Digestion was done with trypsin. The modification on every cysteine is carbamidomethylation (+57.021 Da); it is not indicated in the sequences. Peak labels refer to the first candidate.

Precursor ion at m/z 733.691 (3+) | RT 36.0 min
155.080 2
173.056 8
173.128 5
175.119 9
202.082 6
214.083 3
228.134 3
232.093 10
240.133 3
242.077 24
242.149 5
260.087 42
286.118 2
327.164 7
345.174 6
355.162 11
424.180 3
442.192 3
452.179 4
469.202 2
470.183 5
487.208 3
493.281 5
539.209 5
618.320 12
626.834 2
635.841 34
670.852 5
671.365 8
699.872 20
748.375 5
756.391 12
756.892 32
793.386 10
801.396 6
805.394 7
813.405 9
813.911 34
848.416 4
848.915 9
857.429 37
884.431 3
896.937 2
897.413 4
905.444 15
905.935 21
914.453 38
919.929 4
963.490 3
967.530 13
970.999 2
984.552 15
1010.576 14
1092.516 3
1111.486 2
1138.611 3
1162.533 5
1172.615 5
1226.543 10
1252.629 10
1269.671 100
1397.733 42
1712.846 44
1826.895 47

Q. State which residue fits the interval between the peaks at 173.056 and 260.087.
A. The gap is 87.031, which matches serine (S), residue mass 87.032.

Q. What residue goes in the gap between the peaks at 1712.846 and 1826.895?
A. The spacing comes out at 114.049. That corresponds to asparagine (N), residue mass 114.043.

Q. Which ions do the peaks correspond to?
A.
y1 +R	175.119
y6	618.320
y9 +PIR	984.552
y11 +GM	1172.615
y12 +P	1269.671
y13²⁺ +A	670.852
y14 +G	1397.733
y15²⁺ +N	756.391
y16²⁺ +N	813.405
y17 +S	1712.846
y18 +N	1826.895
b2 +DG	173.056
b3 +S	260.087
b5 +LN	487.208
y9-NH3	967.530
y12-NH3	1252.629
y12-NH3²⁺	626.834
y17-NH3²⁺	848.416
y18-NH3²⁺	905.444
b3-H2O	242.077
b4-H2O	355.162
b5-H2O	469.202
b5-NH3	470.183
a3	232.093
internal PG	155.080
internal NS	202.082
internal LN	228.134

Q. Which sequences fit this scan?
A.
1) DGSLNSNNGAPGMPIRPGSTTR - 99%

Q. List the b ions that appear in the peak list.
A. b2, b3 and b5.

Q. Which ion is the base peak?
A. That peak, m/z 1269.671, is y12: the last 12 residues (PGMPIRPGSTTR), charge 1+.

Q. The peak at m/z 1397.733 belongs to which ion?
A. The m/z 1397.733 peak is y14, meaning the last 14 residues (GAPGMPIRPGSTTR), charge 1+.

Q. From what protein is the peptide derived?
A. MEI5 protein (SMACR_08410, A0A8S8ZLR3), residues 805 to 826.